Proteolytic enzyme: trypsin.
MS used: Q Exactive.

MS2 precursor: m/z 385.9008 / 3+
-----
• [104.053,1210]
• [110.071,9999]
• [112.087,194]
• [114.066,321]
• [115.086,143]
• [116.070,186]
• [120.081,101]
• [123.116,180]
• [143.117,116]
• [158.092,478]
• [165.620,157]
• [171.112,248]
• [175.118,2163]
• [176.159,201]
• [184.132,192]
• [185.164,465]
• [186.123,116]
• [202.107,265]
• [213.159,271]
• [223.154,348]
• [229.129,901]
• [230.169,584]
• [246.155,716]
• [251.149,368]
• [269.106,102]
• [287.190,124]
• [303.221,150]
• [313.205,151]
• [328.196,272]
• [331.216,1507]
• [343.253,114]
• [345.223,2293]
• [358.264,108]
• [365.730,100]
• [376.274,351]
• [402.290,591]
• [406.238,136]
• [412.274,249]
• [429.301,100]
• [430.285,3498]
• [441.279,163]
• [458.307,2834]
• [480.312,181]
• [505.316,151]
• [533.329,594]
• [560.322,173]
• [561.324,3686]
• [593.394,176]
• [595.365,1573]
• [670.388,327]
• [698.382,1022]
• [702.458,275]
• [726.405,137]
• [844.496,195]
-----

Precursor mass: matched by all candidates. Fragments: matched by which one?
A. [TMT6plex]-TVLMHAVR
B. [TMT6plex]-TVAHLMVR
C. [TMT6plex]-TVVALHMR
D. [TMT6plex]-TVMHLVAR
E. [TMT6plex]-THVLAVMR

Answer: D

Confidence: near certain
Peak assignments: Imm-M = 104.053, Imm-H = 110.071, Imm-R-NH3 = 112.087, int(VA-CO) = 143.117, y1-NH3+ = 158.092, int(VA) = 171.112, y1+ = 175.118, int(LV-CO) = 185.164, int(LV) = 213.159, int(HL-CO) = 223.154, y2-NH3+ = 229.129, cleaved tag = 230.169, y2+ = 246.155, int(HL) = 251.149, int(MH) = 269.106, a1+ = 303.221, y3-NH3+ = 328.196, b1+ = 331.216, y3+ = 345.223, a2+ = 402.290, b5++ = 406.238, b2-H2O+ = 412.274, b2+ = 430.285, y4-NH3+ = 441.279, y4+ = 458.307, a3+ = 533.329, b3+ = 561.324, y5+ = 595.365, a4+ = 670.388, b4+ = 698.382, y6+ = 726.405